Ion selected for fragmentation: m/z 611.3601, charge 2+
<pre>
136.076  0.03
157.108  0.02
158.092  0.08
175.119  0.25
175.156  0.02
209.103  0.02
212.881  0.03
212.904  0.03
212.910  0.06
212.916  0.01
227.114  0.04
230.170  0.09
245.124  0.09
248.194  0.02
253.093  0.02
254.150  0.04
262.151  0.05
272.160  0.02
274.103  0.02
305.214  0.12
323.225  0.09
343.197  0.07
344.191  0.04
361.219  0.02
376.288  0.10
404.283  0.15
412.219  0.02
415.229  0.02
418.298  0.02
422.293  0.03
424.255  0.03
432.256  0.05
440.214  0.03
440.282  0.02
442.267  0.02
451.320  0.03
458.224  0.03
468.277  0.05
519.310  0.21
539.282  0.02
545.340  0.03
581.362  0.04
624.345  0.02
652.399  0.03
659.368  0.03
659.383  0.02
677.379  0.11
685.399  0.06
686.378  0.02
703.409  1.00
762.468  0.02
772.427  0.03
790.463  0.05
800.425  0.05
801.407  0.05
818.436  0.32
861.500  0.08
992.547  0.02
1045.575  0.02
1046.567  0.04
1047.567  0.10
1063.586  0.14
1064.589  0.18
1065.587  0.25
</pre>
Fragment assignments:
157.108 y1-H2O
158.092 y1-NH3
175.119 y1
245.124 y2-NH3
254.150 internal-SLA-H2O
262.151 y2
272.160 internal-SLA
274.103 internal-EGS
305.214 whole tag
344.191 y3-NH3
361.219 y3
376.288 a1
404.283 b1
415.229 y4-NH3
432.256 y4
545.340 y5
659.368 b4-H2O
677.379 b4
762.468 a5
790.463 b5
800.425 y8-H2O
801.407 y8-NH3
818.436 y8
861.500 b6
Peptide call: (tmtpro)-VEGSLAVSR - very strong, 99%
Modifications: a TMTpro tag on the N-terminus | Theoretical neutral mass: 1220.7049 Da | Precursor error: +0.6 ppm | Backbone bonds with an ion: 6 of 8 | Taxon: Rattus norvegicus | Precursor neutral mass: 1220.706 Da | Order not fixed by the main ion series: E2-S4

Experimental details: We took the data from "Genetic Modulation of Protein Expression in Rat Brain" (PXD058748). The sample analysed here came from Rattus norvegicus. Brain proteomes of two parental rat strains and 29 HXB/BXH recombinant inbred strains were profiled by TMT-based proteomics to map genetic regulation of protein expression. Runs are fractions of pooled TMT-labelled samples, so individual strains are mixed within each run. Conditions of this sample: material: whole brain. Digestion of the proteins employed trypsin. Spectra were acquired by HCD fragmentation; the instrument was Orbitrap Fusion.